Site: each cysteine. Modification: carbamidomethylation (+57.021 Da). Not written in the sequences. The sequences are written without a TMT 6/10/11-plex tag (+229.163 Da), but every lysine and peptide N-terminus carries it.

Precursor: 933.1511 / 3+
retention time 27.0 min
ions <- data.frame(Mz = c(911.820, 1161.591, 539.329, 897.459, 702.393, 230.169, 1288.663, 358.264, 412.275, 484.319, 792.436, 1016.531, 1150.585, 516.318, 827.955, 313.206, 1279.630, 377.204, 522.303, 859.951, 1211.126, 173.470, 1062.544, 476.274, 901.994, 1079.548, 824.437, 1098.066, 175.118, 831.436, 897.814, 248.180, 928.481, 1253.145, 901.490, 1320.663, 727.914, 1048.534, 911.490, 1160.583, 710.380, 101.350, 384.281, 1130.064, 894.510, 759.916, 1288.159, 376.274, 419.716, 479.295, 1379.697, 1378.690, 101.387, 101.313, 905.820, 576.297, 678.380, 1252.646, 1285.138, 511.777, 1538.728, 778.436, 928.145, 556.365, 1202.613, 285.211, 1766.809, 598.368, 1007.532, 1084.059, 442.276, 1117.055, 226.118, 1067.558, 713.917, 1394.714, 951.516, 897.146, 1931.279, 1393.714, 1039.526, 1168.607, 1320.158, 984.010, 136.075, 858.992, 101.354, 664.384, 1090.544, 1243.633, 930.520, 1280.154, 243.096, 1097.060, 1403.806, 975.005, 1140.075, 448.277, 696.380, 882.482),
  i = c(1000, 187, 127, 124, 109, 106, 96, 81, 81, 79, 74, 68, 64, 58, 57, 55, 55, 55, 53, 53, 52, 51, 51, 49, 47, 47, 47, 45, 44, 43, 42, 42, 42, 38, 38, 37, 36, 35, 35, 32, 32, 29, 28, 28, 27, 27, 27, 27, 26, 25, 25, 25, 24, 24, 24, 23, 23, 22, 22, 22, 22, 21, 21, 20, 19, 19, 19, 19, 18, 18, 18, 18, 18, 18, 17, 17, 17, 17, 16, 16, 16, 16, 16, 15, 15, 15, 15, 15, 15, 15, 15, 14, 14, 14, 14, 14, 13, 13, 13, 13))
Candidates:
1. M[+15.9949]VPTKPMCVEAFTEYPPLGR (near certain)
Mods: oxidation on M1
Mass error: -3.7 ppm
Explained intensity: 57%
Backbone bonds with an ion: 14 of 19
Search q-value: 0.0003
Precursor neutral mass: 2796.431 Da
Marked peaks: Y immonium 136.075, y1 175.118, intact tag 230.169, b1 377.204, b2-CH4SO 412.275, y4 442.276, a2 448.277, b2 476.274, b5^2+ 516.318, y5-NH3 522.303, y5 539.329, int(PTK) 556.365, y6 702.393, b8^2+ 710.380, b9^2+ 759.916, b10^2+ 824.437, y7 831.436, b11^2+ 859.951, precursor-CH4SO^3+ 911.820, b13-H2O^2+ 975.005, b13^2+ 984.010, b14-H2O^2+ 1039.526, b14^2+ 1048.534, y16^2+ 1062.544, y9 1079.548, b15^2+ 1130.064, y10 1150.585, y18^2+ 1161.591, y19-NH3^2+ 1202.613, y19^2+ 1211.126, y11 1279.630, y12 1378.690, y12 M+1 1379.697, y13 1538.728, y15 1766.809

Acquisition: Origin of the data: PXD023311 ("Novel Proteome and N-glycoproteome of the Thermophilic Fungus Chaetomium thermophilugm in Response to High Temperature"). Source organism: Thermochaetoides thermophila. Recorded for this sample: strain: CGMCC 3.17990; material: mycelium; medium: CCM medium; time: 3 days growth; temperature: 30, 50 and 55 °C mixed in one TMT set; fraction: 7. Enzymatic digestion was performed using trypsin. Mass spectrometer: Q Exactive Plus. Fragmentation method: HCD.